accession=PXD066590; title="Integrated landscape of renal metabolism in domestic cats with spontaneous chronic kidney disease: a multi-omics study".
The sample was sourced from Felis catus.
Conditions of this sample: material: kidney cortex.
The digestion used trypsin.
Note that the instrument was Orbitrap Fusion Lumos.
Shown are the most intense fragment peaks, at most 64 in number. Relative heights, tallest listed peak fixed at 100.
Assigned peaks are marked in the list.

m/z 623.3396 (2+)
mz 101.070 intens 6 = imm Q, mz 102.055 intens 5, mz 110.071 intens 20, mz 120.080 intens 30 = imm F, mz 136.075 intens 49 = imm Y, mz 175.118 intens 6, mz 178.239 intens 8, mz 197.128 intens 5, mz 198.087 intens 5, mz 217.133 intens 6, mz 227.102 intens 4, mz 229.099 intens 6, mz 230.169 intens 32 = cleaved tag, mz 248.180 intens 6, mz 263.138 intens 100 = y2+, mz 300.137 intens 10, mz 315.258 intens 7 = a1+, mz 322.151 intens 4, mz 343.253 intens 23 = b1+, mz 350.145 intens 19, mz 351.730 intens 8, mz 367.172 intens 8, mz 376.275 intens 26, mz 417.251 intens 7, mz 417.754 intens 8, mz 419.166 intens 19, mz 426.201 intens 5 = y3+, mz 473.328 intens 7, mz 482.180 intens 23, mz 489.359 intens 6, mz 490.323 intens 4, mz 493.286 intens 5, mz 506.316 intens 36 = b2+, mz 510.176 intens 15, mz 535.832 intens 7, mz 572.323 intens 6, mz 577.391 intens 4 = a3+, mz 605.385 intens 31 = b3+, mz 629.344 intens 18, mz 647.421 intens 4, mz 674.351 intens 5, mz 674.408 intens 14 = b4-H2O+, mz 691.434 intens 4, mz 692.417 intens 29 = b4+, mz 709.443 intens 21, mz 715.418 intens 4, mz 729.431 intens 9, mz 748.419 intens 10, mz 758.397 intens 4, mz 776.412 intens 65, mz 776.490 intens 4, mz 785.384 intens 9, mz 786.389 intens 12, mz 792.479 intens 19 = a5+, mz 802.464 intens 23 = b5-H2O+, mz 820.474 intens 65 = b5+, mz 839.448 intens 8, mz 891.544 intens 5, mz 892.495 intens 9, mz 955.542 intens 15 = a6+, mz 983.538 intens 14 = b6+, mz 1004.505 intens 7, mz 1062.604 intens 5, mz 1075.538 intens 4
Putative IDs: {"[TMT6plex]-IYVSQYPF": "99%"}
Mods: a TMT 6/10/11-plex tag on the N-terminus; Precursor error: +0.2 ppm; Matched intensity: 52%; Cleavages seen: 6 of 7